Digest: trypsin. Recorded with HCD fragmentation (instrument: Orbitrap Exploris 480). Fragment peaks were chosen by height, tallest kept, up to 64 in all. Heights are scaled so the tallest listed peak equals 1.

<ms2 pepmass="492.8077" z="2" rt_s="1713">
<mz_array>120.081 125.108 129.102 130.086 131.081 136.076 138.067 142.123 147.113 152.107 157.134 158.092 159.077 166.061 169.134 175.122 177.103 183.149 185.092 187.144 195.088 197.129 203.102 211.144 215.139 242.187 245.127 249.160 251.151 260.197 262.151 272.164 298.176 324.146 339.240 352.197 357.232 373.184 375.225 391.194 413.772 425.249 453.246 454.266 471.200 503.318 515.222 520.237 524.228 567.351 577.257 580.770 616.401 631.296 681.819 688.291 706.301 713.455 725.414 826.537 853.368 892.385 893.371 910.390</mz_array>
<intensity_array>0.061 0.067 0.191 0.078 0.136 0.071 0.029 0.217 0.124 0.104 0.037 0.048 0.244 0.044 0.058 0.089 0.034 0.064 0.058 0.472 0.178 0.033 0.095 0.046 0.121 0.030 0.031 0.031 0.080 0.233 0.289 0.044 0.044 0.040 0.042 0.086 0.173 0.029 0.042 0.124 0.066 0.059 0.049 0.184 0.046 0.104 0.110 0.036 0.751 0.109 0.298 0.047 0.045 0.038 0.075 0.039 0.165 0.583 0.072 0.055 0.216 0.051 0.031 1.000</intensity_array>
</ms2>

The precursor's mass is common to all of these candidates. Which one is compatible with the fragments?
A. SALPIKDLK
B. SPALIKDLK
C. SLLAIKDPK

Answer: A (SALPIKDLK). In terms of matched b and y ions, the counts are 12 for A, 7 for B and 1 for C.

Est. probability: 0.99
Labelled peaks: 129.102 = y1-H2O; 130.086 = y1-NH3; 131.081 = a2; 147.113 = y1; 159.077 = b2; 242.187 = y2-H2O; 260.197 = y2; 272.164 = b3; 339.240 = int(PIK); 357.232 = y6++; 375.225 = y3; 413.772 = y7++; 454.266 = int(PIKD); 503.318 = y4; 567.351 = int(PIKDL); 616.401 = y5; 713.455 = y6; 725.414 = b7; 826.537 = y7
Likely interfering peptide: LTTIHGFEGEESR (3+, m/z 492.58): 215.139 = b2; 262.151 = y2; 391.194 = y3; 520.237 = y4; 577.257 = y5; 706.301 = y6; 853.368 = y7; 910.390 = y8